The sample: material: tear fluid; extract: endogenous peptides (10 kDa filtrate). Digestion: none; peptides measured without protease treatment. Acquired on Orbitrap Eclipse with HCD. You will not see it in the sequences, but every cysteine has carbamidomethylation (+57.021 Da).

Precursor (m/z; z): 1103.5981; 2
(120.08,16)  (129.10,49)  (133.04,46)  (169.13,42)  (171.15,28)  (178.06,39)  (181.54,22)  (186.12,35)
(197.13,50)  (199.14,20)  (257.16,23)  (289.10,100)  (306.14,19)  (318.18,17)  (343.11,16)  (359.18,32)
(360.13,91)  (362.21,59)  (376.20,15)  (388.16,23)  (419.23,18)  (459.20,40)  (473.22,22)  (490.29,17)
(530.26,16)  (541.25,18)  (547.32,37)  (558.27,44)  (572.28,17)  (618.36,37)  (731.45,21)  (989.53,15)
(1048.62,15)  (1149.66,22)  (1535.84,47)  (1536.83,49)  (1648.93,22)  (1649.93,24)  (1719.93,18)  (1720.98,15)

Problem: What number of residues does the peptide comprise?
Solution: Length: 21 residues.

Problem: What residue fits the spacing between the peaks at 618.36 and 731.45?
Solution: Measured gap 113.09 versus residue mass 113.08: a match to leucine or isoleucine (L/I).

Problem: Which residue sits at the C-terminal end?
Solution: F, that is, phenylalanine.

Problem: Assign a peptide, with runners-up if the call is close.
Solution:
1) VVCQALGSEITGFLLAGKPVF, secure

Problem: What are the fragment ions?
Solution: immonium F 120.08, immonium C(cam) 133.04, a2 171.15, b2 199.14, internal AGK 257.16, internal GFL 318.18, b3 359.18, internal CQA 360.13, y3 362.21, internal VCQ 388.16, internal ITGF 419.23, internal VCQA 459.20, b5-NH3 541.25, y5 547.32, b5 558.27, y6 618.36, y7 731.45, y10 1048.62, y11 1149.66, y15 1535.84, y15 isotope 1536.83, y16 1648.93, y16 isotope 1649.93, y17 1719.93

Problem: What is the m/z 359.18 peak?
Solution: mz=359.18; ion=b3; description=the first 3 residues (VVC), charge 1+

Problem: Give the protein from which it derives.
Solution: Secretoglobin family 1D member 1 (SCGB1D1, O95968), residues 22 to 42.

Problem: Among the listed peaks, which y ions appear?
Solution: y3, y5, y6, y7, y10, y11, y15, y16 and y17.